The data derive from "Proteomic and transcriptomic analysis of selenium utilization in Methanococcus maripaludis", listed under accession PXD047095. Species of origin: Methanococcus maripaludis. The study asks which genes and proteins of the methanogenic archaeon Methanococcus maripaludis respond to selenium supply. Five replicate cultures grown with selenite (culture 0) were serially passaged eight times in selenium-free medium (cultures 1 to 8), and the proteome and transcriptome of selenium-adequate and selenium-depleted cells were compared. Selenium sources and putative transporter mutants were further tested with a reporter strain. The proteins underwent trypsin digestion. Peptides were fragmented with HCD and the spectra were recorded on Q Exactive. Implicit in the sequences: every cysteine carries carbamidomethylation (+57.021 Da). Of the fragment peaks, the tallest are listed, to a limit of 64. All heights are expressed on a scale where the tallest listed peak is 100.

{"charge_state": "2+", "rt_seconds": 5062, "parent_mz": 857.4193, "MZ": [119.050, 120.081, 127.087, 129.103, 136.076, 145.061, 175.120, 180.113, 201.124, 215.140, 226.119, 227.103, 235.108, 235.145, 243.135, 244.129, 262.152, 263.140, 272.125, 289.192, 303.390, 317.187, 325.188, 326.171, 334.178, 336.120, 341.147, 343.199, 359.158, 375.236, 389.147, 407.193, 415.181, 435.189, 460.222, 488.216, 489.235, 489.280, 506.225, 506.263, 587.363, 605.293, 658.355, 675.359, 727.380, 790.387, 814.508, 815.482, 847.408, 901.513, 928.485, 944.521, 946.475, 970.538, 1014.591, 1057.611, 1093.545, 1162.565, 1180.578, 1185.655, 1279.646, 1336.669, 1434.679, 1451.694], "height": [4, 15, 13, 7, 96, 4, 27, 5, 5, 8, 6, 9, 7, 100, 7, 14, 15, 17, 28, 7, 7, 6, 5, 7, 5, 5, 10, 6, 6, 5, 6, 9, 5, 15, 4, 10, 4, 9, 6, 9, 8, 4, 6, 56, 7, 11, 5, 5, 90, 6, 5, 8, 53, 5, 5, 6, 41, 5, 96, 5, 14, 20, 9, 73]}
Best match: YVN(deam)GVSFVGDWNISR (99%)
Molecular formula: C78H112N20O24; Precursor error: +4.8 ppm; Bonds covered: 13 of 14; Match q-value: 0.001; From protein: Isoleucine--tRNA ligase (ileS, Q6LX78); Residues the ladder does not order: Y1-V2
What each peak is: a(2)+ 235.15; imm. Y 136.08; y(10)+ 1180.58; y(7)+ 847.41; y(13)+ 1451.69; y(5)+ 675.36; y(8)+ 946.48; y(9)+ 1093.55; int. VN(deam)G 272.13; y(1)+ 175.12; y(12)+ 1336.67; b(2)+ 263.14; imm. F 120.08; y(2)+ 262.15; b(4)+ 435.19; int. GVS 244.13; y(11)+ 1279.65; y(6)+ 790.39; a(4)+ 407.19; y(4)+ 489.28; b(13)-H2O+ 1434.68; int. SF 235.11; int. GVS-H2O 226.12; int. N(deam)GVS 359.16; y(3)+ 375.24; int. IS 201.12; int. VSF 334.18; y(10)-H2O+ 1162.57